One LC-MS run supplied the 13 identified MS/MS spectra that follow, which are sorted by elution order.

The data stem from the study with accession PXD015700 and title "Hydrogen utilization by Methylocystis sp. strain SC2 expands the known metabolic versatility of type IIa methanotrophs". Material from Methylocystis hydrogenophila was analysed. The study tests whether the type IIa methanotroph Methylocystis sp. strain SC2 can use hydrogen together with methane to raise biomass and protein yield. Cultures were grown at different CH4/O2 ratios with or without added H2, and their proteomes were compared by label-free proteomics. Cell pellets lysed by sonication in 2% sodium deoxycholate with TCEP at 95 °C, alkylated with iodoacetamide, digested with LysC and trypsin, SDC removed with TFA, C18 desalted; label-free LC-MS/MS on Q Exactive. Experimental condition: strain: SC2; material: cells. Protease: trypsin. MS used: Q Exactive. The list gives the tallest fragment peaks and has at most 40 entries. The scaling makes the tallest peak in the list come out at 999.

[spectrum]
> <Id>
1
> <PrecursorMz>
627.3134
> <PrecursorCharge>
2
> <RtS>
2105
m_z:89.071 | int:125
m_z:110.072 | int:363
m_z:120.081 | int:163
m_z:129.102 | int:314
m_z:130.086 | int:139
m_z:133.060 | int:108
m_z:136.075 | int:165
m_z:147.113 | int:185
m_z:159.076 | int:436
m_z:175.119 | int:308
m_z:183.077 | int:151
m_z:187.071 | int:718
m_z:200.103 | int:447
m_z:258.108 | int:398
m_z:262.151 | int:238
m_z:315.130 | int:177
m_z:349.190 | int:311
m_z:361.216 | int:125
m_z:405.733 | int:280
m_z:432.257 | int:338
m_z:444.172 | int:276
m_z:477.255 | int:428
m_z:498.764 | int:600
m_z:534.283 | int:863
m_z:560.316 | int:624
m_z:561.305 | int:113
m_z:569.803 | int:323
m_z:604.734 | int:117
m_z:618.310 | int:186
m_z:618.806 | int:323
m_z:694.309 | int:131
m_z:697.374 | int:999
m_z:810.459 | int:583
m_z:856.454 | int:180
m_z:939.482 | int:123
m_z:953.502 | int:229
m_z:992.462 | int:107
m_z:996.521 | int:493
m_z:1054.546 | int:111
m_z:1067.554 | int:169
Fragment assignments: y1 at 175.119 | y2 at 262.151 | y3 at 361.216 | y4 at 432.257 | y5 at 560.316 | y6 at 697.374 | y6++ at 349.190 | y7 at 810.459 | y7++ at 405.733 | y9 at 996.521 | y9++ at 498.764 | y10 at 1067.554 | y10++ at 534.283 | y11++ at 569.803 | b2 at 187.071 | b3 at 258.108 | b4 at 315.130 | b5 at 444.172 | b7 at 694.309 | a2 at 159.076 | precursor-H2O++ at 618.310 | precursor-NH3++ at 618.806 | internal QA at 200.103 | H immonium at 110.072
Proposed peptides:
  DAAGELHQAVSR (almost certain)

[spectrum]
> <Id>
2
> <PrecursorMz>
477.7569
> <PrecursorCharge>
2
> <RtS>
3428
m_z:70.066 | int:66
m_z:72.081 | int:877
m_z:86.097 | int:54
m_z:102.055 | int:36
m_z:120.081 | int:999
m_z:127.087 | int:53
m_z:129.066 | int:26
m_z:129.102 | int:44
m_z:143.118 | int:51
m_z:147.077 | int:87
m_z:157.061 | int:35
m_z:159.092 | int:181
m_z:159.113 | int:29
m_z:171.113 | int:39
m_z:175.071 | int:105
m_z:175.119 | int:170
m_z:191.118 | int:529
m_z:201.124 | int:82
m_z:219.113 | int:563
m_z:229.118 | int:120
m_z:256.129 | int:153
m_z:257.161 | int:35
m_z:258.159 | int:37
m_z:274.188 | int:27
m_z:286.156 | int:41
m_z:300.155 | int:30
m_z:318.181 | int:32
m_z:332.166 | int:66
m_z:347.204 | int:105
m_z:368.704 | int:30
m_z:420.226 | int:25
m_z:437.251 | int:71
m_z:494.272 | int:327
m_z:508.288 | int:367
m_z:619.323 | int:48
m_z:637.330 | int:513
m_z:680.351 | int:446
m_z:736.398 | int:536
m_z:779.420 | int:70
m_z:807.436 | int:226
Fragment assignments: y1 at 175.119 | y2 at 274.188 | y3 at 437.251 | y4 at 508.288 | y5 at 637.330 | y6 at 736.398 | y6++ at 368.704 | y7 at 807.436 | b2 at 219.113 | b3 at 318.181 | y2-NH3 at 257.161 | y3-NH3 at 420.226 | y5-H2O at 619.323 | a2 at 191.118 | internal AV-CO at 143.118 | internal AV at 171.113 | internal VE-CO at 201.124 | internal VE at 229.118 | internal AVE at 300.155 | V immonium at 72.081 | E immonium at 102.055 | F immonium at 120.081
Proposed peptides:
  FAVEAYVR (almost certain)

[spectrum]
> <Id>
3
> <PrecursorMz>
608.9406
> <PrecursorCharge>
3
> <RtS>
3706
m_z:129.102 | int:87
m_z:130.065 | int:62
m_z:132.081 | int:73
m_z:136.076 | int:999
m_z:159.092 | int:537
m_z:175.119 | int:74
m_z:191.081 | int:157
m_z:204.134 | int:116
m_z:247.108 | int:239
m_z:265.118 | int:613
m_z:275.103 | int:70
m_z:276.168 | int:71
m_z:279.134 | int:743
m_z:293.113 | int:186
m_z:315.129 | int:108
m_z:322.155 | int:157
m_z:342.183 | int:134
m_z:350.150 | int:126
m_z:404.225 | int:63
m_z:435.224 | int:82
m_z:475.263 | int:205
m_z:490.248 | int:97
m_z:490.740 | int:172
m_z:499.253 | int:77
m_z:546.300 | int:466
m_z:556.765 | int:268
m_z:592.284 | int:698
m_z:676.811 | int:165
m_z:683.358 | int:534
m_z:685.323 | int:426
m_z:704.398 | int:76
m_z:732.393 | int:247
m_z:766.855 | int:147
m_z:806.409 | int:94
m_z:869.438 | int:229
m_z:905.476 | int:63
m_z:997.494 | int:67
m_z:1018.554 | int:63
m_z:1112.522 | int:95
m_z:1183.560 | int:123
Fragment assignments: y1 at 175.119 | y2 at 276.168 | y3 at 404.225 | y4 at 475.263 | y5 at 546.300 | y6 at 683.358 | y6++ at 342.183 | y7 at 869.438 | y7++ at 435.224 | y8 at 997.494 | y8++ at 499.253 | y9 at 1112.522 | y9++ at 556.765 | y10 at 1183.560 | y10++ at 592.284 | y11++ at 685.323 | y12++ at 766.855 | b2 at 293.113 | y8-H2O++ at 490.248 | y8-NH3++ at 490.740 | y11-NH3++ at 676.811 | b2-H2O at 275.103 | a2 at 265.118 | internal ADQ at 315.129 | internal YW-CO at 322.155 | internal YW at 350.150 | Y immonium at 136.076 | W immonium at 159.092
Proposed peptides:
  EYYWADQWHAAQTR (almost certain)

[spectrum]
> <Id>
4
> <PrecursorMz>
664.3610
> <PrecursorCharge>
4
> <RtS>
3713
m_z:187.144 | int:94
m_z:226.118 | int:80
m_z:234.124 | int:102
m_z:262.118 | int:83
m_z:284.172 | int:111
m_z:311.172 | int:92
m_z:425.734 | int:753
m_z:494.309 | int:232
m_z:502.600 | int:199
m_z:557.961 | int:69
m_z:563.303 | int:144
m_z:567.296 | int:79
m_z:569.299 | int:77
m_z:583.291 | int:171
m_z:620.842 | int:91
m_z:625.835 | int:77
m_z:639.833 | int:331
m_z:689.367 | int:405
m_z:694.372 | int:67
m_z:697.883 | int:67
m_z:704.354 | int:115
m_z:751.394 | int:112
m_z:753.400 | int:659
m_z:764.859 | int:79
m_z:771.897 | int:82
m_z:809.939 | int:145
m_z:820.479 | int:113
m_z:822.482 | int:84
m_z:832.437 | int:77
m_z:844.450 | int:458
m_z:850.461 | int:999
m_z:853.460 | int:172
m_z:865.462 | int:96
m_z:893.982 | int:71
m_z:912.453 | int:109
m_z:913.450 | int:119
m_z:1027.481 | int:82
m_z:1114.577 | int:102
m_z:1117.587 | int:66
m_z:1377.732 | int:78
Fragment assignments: y2 at 284.172 | y4 at 494.309 | y8 at 850.461 | y8++ at 425.734 | b11++ at 583.291 | b12++ at 639.833 | b13 at 1377.732 | b13++ at 689.367 | b14+++ at 502.600 | b15++ at 809.939 | b16++ at 853.460 | b16-H2O++ at 844.450 | b17-H2O++ at 893.982 | internal PGA at 226.118 | internal PGAMPI at 567.296
Proposed peptides:
  KLTAYHEGGHALVQLSVPGAMPIHK (highly likely)

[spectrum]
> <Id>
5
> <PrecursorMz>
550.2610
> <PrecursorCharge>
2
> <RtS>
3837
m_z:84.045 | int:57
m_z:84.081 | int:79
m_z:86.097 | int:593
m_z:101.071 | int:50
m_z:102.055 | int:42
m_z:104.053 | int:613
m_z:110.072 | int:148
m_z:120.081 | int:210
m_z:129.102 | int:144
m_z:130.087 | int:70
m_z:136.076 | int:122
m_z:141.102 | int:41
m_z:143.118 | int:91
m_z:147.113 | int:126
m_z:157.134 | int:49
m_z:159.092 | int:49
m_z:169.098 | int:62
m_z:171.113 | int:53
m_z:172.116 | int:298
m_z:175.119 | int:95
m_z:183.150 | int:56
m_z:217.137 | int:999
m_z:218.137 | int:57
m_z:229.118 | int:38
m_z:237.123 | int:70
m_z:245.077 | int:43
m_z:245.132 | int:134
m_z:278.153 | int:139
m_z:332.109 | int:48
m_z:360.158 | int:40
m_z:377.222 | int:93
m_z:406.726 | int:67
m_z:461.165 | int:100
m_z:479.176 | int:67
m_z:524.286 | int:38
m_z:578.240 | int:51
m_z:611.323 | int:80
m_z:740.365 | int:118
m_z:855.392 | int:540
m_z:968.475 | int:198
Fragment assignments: y1 at 147.113 | y2 at 278.153 | y3 at 377.222 | y4 at 524.286 | y5 at 611.323 | y6 at 740.365 | y7 at 855.392 | y8 at 968.475 | b2 at 245.132 | b3 at 360.158 | y1-H2O at 129.102 | y1-NH3 at 130.087 | a2 at 217.137 | internal LD at 229.118 | internal DE at 245.077 | internal DES at 332.109 | internal DESF at 479.176 | E-H2O immonium at 84.045 | K-NH3 immonium at 84.081 | L/I immonium at 86.097 | E immonium at 102.055 | M immonium at 104.053 | F immonium at 120.081
Proposed peptides:
  MLDESFVMK (almost certain)

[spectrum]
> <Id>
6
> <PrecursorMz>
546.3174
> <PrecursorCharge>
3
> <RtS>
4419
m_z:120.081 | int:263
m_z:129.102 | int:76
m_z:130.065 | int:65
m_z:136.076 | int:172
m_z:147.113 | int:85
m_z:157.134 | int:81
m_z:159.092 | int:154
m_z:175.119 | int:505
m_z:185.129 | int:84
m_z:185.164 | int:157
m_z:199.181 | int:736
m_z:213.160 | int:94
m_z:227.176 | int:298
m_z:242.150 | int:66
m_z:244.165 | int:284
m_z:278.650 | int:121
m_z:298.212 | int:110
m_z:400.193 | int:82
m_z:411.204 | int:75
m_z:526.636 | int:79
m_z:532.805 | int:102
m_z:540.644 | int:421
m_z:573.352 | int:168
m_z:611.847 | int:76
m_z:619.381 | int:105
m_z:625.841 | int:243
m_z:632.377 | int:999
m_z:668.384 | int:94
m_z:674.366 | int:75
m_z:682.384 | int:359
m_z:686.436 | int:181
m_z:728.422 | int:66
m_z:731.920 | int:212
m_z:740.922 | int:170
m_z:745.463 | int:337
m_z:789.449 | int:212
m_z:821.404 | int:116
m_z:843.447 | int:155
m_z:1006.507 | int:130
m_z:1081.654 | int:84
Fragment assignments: y1 at 175.119 | y4 at 573.352 | y5 at 686.436 | y9 at 1081.654 | y10++ at 619.381 | y12++ at 740.922 | b3 at 400.193 | b4++ at 278.650 | b9++ at 532.805 | b10++ at 625.841 | b11++ at 682.384 | b12++ at 731.920 | y11-NH3++ at 668.384 | b7-NH3 at 821.404 | b7-NH3++ at 411.204 | precursor-NH3+++ at 540.644 | internal AI-CO at 157.134 | internal AI at 185.129 | internal LV-CO at 185.164 | internal IL-CO at 199.181 | internal LV at 213.160 | internal IL at 227.176 | internal AIL at 298.212 | W immonium at 159.092
Proposed peptides:
  RQDRPNAILWLVR (almost certain)

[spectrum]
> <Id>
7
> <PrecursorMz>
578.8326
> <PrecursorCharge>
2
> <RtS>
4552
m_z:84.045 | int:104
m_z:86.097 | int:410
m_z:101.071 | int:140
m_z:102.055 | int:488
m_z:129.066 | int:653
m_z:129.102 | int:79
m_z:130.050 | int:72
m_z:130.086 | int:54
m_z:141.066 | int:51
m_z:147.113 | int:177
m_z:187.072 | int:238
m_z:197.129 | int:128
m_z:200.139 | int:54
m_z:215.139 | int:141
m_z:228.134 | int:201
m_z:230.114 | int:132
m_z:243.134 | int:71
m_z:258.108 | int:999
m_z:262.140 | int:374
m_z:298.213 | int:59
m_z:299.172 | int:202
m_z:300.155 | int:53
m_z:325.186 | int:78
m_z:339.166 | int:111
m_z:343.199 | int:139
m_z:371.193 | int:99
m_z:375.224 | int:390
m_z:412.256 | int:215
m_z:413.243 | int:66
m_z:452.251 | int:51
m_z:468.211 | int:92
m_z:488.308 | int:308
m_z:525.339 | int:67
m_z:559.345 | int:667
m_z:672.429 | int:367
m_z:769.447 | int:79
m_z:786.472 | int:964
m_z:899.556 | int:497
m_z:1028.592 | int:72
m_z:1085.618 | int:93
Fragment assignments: y1 at 147.113 | y2 at 262.140 | y3 at 375.224 | y4 at 488.308 | y5 at 559.345 | y6 at 672.429 | y7 at 786.472 | y8 at 899.556 | y9 at 1028.592 | y10 at 1085.618 | b2 at 129.066 | b3 at 258.108 | b4 at 371.193 | y1-H2O at 129.102 | y1-NH3 at 130.086 | y7-NH3 at 769.447 | b5-NH3 at 468.211 | a2 at 101.071 | a3 at 230.114 | a4 at 343.199 | internal GE at 187.072 | internal IN-CO at 200.139 | internal EI-CO at 215.139 | internal IN at 228.134 | internal EI at 243.134 | internal LAL at 298.213 | internal NLA at 299.172 | internal GEI at 300.155 | internal INLA at 412.256 | internal ALLD at 413.243 | E-H2O immonium at 84.045 | L/I immonium at 86.097 | E immonium at 102.055
Proposed peptides:
  AGEINLALLDK (almost certain)

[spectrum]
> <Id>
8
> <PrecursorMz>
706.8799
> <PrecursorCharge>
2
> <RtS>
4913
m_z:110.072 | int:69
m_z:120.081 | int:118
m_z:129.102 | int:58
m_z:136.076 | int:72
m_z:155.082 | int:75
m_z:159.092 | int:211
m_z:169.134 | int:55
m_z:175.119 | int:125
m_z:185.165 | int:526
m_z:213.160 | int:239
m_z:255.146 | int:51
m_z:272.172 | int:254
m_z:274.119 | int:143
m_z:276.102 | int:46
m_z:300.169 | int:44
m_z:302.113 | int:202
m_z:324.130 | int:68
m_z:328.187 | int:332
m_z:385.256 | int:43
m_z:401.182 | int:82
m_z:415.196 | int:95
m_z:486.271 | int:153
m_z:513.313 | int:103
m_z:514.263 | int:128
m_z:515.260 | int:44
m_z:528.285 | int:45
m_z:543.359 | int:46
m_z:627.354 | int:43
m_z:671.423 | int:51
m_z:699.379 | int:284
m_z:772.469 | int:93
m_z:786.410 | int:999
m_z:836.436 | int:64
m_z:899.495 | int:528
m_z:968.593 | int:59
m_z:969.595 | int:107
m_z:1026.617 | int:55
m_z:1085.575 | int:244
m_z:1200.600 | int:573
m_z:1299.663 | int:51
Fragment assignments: y1 at 175.119 | y2 at 272.172 | y3 at 385.256 | y4 at 513.313 | y6 at 699.379 | y7 at 786.410 | y8 at 899.495 | y9 at 1085.575 | y10 at 1200.600 | y11 at 1299.663 | b2 at 213.160 | b3 at 328.187 | b4 at 514.263 | b5 at 627.354 | y2-NH3 at 255.146 | a2 at 185.165 | a4 at 486.271 | internal DW-CO at 274.119 | internal WL at 300.169 | internal DW at 302.113 | internal VDW at 401.182 | internal DWL at 415.196 | W immonium at 159.092
Proposed peptides:
  IVDWLSGEQLPR (almost certain)
Probable co-eluting peptide: EGHIVELGPGTGPVTQALLAR [z=3] - b3 at 324.130 | y5 at 543.359 | y6 at 671.423 | y7 at 772.469 | y9 at 968.593

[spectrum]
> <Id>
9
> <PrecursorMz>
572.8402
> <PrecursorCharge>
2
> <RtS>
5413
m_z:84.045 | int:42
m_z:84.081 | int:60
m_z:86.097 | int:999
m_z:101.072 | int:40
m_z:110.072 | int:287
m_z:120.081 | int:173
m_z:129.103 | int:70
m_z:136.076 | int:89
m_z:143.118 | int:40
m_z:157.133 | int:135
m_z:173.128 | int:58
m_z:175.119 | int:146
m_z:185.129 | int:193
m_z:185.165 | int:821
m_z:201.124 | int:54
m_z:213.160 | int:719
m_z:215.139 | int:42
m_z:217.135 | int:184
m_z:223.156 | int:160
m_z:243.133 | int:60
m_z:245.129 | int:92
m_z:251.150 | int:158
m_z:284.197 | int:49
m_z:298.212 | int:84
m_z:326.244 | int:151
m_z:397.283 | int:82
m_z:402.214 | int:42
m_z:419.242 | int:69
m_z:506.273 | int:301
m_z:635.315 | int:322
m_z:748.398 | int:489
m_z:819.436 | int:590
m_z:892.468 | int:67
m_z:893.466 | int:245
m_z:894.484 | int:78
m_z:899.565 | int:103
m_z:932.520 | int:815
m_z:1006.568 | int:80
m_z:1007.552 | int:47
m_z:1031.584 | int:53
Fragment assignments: y1 at 175.119 | y3 at 419.242 | y4 at 506.273 | y5 at 635.315 | y6 at 748.398 | y7 at 819.436 | y8 at 932.520 | y9 at 1031.584 | b2 at 213.160 | b3 at 326.244 | b4 at 397.283 | y3-NH3 at 402.214 | a2 at 185.165 | internal LA-CO at 157.133 | internal LA at 185.129 | internal LE-CO at 215.139 | internal PF-CO at 217.135 | internal LE at 243.133 | internal PF at 245.129 | internal VLA at 284.197 | internal LAL at 298.212 | E-H2O immonium at 84.045 | L/I immonium at 86.097 | F immonium at 120.081
Proposed peptides:
  LVLALESPFR (almost certain)

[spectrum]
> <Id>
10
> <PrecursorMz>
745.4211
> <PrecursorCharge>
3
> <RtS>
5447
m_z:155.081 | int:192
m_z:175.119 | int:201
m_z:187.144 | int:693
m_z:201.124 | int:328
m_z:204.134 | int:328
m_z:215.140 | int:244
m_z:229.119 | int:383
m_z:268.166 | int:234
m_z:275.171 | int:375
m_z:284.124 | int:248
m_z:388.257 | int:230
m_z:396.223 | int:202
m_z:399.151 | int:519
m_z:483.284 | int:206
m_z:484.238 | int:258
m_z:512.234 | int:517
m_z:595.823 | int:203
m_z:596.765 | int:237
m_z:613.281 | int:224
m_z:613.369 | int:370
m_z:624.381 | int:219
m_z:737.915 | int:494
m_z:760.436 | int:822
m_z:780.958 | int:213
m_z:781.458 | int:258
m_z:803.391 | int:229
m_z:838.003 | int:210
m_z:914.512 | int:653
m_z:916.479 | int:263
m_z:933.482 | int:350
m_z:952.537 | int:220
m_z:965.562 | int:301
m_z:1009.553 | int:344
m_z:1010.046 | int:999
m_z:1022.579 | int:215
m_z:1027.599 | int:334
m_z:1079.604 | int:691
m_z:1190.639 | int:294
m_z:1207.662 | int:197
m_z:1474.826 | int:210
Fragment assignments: y2 at 204.134 | y3 at 275.171 | y4 at 388.257 | y6 at 624.381 | y9 at 965.562 | y9++ at 483.284 | y10 at 1022.579 | y11 at 1079.604 | y12 at 1207.662 | y15 at 1474.826 | y15++ at 737.915 | b6 at 613.369 | b7 at 760.436 | b9 at 914.512 | b10 at 1027.599 | y12-NH3 at 1190.639 | y12-NH3++ at 595.823 | internal PG at 155.081 | internal PGL at 268.166 | internal PGLQ at 396.223
Proposed peptides:
  KINSAVFPGLQGGPLMHVIAGK (almost certain)

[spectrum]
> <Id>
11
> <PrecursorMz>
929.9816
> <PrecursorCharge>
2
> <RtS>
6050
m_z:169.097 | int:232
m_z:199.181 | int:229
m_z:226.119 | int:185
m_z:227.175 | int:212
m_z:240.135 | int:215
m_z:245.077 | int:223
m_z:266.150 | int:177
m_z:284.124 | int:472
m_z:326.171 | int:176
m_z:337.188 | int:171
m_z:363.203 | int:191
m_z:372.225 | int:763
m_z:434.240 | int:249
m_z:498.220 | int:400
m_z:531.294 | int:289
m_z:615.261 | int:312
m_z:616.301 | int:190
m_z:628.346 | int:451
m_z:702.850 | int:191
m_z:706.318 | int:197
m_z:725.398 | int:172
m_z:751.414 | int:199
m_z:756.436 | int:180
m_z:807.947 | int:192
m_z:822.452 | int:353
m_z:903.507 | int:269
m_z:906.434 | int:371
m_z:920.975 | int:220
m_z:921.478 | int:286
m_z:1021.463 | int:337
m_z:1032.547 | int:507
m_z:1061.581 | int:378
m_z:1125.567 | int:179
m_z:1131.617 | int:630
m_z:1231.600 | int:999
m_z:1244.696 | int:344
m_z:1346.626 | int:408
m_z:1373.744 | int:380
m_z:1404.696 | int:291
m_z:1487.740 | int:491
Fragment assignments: y3 at 372.225 | y6 at 756.436 | y7 at 903.507 | y8 at 1032.547 | y9 at 1131.617 | y10 at 1244.696 | y11 at 1373.744 | y13++ at 807.947 | b2 at 245.077 | b5 at 615.261 | b12 at 1487.740 | precursor-H2O++ at 920.975 | precursor-H2O++ iso1 at 921.478
Proposed peptides:
  EDLQEIVEFLRDPQK (almost certain)

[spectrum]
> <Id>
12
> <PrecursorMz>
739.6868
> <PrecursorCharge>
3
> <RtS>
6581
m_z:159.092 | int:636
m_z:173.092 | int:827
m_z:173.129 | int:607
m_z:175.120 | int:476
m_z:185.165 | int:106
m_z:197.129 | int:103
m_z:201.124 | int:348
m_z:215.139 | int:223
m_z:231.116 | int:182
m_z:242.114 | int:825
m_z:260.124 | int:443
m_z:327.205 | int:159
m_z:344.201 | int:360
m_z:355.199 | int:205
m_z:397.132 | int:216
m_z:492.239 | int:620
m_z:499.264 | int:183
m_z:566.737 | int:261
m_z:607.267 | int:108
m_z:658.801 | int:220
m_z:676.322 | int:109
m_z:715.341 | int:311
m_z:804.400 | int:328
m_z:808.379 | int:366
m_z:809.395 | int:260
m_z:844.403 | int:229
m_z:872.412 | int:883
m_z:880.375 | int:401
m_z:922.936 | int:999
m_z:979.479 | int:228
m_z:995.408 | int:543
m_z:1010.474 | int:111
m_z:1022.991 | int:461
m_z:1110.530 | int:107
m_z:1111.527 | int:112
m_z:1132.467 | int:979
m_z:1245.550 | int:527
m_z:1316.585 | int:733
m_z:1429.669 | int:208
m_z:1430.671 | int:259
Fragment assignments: y1 at 175.120 | y3 at 492.239 | y4 at 607.267 | y6 at 880.375 | y7 at 995.408 | y8 at 1132.467 | y8++ at 566.737 | y9 at 1245.550 | y10 at 1316.585 | y10++ at 658.801 | y11 at 1429.669 | y11++ at 715.341 | y12++ at 808.379 | y14++ at 872.412 | y15++ at 922.936 | y16++ at 979.479 | y17++ at 1022.991 | b2 at 173.092 | b3 at 260.124 | b3-H2O at 242.114 | b4-H2O at 355.199 | internal SI-CO at 173.129 | internal IT-H2O at 197.129 | internal SI at 201.124 | internal IT at 215.139 | W immonium at 159.092 | y11 iso1 at 1430.671
Proposed peptides:
  TASITGAWLALHDC(cam)LDWMR (almost certain)

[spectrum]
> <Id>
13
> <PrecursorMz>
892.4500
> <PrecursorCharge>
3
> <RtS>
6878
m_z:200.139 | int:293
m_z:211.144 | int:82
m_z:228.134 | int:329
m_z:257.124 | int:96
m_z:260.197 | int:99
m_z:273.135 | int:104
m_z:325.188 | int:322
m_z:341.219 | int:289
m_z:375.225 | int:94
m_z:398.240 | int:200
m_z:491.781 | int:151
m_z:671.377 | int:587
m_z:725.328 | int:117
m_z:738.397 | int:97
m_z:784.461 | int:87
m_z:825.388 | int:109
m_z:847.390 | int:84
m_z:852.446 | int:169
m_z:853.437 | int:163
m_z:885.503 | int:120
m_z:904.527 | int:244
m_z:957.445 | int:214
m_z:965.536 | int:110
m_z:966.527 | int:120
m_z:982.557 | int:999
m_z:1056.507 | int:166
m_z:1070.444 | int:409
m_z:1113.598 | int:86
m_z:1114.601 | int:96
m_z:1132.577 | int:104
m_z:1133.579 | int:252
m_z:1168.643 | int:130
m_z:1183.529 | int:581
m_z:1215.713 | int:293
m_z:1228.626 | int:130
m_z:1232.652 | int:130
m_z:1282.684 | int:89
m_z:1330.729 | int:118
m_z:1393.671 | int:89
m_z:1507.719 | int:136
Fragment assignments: y6 at 671.377 | y7 at 784.461 | y8 at 885.503 | y9 at 982.557 | y9++ at 491.781 | y10 at 1168.643 | y11 at 1282.684 | b6 at 725.328 | b9 at 1070.444 | b10 at 1183.529 | b12 at 1393.671 | b13 at 1507.719 | b14++ at 847.390 | y9-NH3 at 965.536 | y13-NH3++ at 738.397 | internal IN-CO at 200.139 | internal LP at 211.144 | internal IN at 228.134 | internal PIN at 325.188
Proposed peptides:
  MDLHDLSEELPINWPTIPEVAQK (highly likely)